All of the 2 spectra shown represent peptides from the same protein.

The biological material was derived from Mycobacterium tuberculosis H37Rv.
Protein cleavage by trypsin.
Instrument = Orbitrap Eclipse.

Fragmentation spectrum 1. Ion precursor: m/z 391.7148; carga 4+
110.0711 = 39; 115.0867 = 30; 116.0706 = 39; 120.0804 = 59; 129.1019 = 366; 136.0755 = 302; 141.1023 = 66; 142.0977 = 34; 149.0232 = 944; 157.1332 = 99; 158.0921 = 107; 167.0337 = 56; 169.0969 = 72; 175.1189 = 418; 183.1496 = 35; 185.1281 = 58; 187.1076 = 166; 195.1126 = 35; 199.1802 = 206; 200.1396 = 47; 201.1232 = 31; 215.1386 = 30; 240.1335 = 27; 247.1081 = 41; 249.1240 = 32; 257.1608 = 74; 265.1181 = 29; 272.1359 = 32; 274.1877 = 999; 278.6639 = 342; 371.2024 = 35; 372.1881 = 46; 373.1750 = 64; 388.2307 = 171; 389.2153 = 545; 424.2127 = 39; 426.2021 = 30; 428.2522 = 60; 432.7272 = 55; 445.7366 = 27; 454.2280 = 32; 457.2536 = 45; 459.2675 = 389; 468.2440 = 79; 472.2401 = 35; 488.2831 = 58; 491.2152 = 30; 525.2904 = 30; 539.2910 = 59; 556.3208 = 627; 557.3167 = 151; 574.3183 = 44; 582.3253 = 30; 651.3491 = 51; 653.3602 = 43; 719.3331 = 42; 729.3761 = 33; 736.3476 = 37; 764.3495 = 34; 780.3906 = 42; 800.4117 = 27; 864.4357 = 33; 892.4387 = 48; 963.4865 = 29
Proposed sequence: LAKDEKVEYVDVR
Certainty: 99%
Fragment assignments: 175.12 [y1]; 274.19 [y2]; 389.22 [y3]; 195.11 [y3²⁺]; 488.28 [y4]; 651.35 [y5]; 780.39 [y6]; 185.13 [b2]; 428.25 [b4]; 457.25 [b8²⁺]; 158.09 [y1-NH3]; 257.16 [y2-NH3]; 371.20 [y3-H2O]; 372.19 [y3-NH3]; 157.13 [a2]; 373.18 [int(KDE)]; 472.24 [int(DEKV)]; 136.08 [Imm-Y]

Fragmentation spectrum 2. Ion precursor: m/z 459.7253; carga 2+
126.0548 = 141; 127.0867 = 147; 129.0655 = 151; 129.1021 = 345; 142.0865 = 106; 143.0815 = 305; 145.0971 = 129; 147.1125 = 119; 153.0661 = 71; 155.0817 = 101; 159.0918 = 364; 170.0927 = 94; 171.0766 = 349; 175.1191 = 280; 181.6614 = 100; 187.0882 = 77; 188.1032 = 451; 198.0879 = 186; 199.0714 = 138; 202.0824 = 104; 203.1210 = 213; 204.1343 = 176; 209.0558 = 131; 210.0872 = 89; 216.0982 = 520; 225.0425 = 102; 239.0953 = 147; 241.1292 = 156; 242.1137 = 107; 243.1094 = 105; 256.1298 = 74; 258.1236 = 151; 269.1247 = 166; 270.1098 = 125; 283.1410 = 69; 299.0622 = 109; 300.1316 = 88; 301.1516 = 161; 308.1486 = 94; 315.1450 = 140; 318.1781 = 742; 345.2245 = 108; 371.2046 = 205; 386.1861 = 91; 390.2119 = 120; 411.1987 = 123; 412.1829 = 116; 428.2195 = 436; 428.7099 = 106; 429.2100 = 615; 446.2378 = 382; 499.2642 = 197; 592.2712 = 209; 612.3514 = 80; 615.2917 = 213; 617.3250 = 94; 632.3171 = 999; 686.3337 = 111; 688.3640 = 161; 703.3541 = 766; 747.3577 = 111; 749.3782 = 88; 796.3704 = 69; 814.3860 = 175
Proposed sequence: NTAWQNGK
Certainty: 99%
Fragment assignments: 147.11 [y1]; 204.13 [y2]; 318.18 [y3]; 446.24 [y4]; 632.32 [y5]; 703.35 [y6]; 216.10 [b2]; 129.10 [y1-H2O]; 301.15 [y3-NH3]; 429.21 [y4-NH3]; 615.29 [y5-NH3]; 308.15 [y5-NH3²⁺]; 686.33 [y6-NH3]; 198.09 [b2-H2O]; 199.07 [b2-NH3]; 269.12 [b3-H2O]; 270.11 [b3-NH3]; 188.10 [a2]; 243.11 [int(QN)]; 258.12 [int(AW)]; 300.13 [int(QNG)]; 315.15 [int(WQ)]; 386.19 [int(AWQ)]; 159.09 [Imm-W]

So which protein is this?
Glutamine synthetase (glnA1, P9WN39).

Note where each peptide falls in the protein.
LAKDEKVEYVDVR (12-24), NTAWQNGK (251-258).

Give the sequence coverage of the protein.
21 of 478 amino acid residues (4%).